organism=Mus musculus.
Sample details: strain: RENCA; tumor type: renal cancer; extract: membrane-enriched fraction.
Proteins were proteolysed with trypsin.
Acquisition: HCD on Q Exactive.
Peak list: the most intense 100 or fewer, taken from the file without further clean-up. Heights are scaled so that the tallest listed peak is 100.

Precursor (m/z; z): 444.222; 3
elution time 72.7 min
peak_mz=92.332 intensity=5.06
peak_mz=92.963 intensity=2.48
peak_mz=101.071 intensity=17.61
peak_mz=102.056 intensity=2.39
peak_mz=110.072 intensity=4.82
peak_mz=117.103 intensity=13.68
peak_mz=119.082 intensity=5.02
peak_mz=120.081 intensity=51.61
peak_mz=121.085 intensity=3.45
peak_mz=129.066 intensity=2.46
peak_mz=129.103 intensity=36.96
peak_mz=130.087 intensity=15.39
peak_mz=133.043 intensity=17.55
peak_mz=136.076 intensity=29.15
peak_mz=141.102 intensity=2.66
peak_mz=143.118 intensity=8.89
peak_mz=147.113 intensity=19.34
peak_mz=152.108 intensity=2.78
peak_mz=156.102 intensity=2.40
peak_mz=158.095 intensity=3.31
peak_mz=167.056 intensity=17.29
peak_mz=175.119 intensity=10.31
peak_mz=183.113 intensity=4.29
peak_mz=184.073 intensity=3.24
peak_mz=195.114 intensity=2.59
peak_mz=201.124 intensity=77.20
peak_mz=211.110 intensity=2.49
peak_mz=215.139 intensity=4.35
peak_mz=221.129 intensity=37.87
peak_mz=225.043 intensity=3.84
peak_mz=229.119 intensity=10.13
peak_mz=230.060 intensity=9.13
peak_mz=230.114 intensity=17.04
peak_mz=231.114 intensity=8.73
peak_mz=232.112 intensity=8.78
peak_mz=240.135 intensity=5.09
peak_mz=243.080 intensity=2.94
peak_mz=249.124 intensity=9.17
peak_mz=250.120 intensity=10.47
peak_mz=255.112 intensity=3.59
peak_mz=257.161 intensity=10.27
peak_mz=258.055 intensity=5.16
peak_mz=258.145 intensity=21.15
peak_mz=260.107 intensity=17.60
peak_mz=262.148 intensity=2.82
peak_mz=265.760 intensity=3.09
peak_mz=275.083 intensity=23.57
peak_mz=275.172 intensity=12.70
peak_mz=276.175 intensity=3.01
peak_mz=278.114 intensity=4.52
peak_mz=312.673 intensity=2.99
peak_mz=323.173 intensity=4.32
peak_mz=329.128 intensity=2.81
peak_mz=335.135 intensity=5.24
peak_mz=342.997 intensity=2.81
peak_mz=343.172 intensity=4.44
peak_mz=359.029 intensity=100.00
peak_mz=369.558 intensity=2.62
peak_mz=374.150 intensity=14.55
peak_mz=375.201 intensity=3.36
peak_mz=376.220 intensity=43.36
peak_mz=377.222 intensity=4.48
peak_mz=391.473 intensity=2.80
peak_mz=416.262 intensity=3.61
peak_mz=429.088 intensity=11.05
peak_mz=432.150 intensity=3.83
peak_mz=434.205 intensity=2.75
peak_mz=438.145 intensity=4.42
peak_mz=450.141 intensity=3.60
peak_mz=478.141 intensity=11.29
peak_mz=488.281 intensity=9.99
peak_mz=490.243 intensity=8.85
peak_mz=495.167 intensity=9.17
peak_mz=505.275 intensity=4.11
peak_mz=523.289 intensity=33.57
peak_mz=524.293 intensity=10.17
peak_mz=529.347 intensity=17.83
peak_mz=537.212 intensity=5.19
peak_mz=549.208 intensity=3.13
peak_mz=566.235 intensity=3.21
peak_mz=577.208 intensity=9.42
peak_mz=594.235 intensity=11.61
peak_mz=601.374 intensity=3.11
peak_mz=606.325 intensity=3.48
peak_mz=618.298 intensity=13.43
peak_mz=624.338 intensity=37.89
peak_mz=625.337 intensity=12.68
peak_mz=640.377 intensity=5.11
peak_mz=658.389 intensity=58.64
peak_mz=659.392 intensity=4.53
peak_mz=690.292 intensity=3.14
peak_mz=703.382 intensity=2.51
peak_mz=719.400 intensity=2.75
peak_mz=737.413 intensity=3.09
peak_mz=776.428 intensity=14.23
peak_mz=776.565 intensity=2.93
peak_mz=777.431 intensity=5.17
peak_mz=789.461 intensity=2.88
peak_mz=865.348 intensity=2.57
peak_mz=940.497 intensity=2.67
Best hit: VC[Carbamidomethyl]NYGLTFTQK (confident)
Formula: C59H91N15O18S
Explained intensity: 44%
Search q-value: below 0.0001
Source protein: Non-selective voltage-gated ion channel VDAC3 (Vdac3, Q60931)
Organism: Mus musculus
Assignments: y1 147.11, y2 275.17, y3 376.22, y4 523.29, y4²⁺ 262.15, y5 624.34, y5²⁺ 312.67, b2 260.11, b3 374.15, b4 537.21, b5 594.24, y1-H2O 129.10, y1-NH3 130.09, y2-H2O 257.16, y2-NH3 258.15, y4-H2O 505.28, y5-H2O 606.33, y7-H2O 776.43, b5-NH3 577.21, b6-NH3 690.29, a2 232.11, int. NYG 335.14, int. C[Carbamidomethyl]NY 438.15, int. C[Carbamidomethyl]NYG 495.17, immonium Q 101.07, immonium F 120.08, immonium C(cam) 133.04, immonium Y 136.08, immonium F 13C 121.09, y2 13C 276.18, y3 13C 377.22, y4 13C 524.29, y5 13C 625.34, y7-H2O 13C 777.43